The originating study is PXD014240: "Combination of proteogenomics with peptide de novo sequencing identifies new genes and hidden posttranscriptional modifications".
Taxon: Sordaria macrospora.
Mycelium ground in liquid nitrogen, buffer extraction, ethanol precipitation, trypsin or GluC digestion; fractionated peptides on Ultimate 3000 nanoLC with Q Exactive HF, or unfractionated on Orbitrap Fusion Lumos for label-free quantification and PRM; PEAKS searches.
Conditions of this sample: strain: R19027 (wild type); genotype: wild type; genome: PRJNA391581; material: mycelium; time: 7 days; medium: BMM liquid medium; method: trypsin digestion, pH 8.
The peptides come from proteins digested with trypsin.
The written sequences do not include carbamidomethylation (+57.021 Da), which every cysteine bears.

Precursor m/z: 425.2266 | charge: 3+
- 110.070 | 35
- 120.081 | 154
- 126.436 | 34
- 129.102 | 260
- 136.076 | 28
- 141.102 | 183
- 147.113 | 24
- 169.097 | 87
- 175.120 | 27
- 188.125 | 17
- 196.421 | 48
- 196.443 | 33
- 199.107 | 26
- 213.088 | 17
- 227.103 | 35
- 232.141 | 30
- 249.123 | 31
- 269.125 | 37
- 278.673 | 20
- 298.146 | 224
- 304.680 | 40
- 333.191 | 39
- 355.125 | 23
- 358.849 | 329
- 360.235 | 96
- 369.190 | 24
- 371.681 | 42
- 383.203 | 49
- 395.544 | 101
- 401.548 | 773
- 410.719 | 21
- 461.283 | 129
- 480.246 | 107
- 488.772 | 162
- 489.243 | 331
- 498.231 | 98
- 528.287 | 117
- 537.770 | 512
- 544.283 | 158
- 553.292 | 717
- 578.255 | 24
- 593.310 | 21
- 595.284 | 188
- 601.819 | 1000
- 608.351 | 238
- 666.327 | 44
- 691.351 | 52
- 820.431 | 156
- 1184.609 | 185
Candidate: APERPDFTGRK
Reliability: high, 99%
Chemical formula: C55H88N18O17; Theoretical neutral mass: 1272.6575 Da; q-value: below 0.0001; Species: Sordaria macrospora; Measured neutral mass: 1272.658 Da
Ion assignments:
120.081	imm(F)
129.102	y1-H2O
141.102	a2
147.113	y1
169.097	b2
199.107	int(PE-CO)
213.088	int(PD)
227.103	int(PE)
249.123	int(FT)
304.680	y5++
360.235	y3
369.190	int(RPD)
383.203	int(PER)
401.548	y10+++
410.719	y7++
461.283	y4
488.772	y8++
498.231	int(ERPD)
544.283	y9-H2O++
553.292	y9++
593.310	y10-NH3++
595.284	int(PERPD)
601.819	y10++
608.351	y5
820.431	y7
1184.609	y10-H2O